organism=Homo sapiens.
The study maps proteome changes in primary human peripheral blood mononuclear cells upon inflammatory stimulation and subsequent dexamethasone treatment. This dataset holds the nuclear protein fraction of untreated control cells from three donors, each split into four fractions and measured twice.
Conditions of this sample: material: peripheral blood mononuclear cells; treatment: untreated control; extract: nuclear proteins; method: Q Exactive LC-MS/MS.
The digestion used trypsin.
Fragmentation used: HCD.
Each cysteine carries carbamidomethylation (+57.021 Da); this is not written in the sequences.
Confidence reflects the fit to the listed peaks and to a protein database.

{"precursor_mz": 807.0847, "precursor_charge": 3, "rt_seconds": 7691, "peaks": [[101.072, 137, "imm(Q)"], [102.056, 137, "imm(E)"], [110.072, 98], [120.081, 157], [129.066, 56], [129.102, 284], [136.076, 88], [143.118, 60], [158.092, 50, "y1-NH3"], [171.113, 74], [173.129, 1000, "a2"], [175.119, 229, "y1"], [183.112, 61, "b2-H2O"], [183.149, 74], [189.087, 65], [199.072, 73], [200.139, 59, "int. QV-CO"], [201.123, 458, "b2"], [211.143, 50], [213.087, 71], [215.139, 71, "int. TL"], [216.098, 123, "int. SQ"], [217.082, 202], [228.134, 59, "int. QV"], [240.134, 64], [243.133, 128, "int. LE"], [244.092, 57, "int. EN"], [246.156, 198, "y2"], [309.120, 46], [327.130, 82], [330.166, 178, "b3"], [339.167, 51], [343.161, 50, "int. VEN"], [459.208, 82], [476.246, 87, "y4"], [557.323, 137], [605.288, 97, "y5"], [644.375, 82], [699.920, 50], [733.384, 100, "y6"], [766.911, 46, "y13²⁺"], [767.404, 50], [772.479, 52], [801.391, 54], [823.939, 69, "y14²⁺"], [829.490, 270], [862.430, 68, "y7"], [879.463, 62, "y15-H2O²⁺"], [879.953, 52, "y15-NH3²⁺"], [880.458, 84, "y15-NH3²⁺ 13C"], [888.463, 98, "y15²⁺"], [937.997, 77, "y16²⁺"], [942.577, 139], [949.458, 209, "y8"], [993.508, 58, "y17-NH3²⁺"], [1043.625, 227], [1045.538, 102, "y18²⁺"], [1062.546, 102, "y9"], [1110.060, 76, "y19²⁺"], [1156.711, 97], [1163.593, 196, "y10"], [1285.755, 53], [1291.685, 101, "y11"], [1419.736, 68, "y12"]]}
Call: SLESQVENLQKTLSEKETEAR
Estimated probability: 99%
PTMs: none
Chemical formula: C100H171N29O40
Monoisotopic mass: 2418.2238 Da
Organism: Homo sapiens
Observed mass: 2418.232 Da
Order taken from the database: S1-L2, S4-Q5, T18-E19
Probably mixed in: SELELTLGKLEQVR (2+), giving 217.082 b2 | 459.208 b4 | 644.375 y5 | 829.490 y7 | 942.577 y8 | 1043.625 y9 | 1156.711 y10 | 1285.755 y11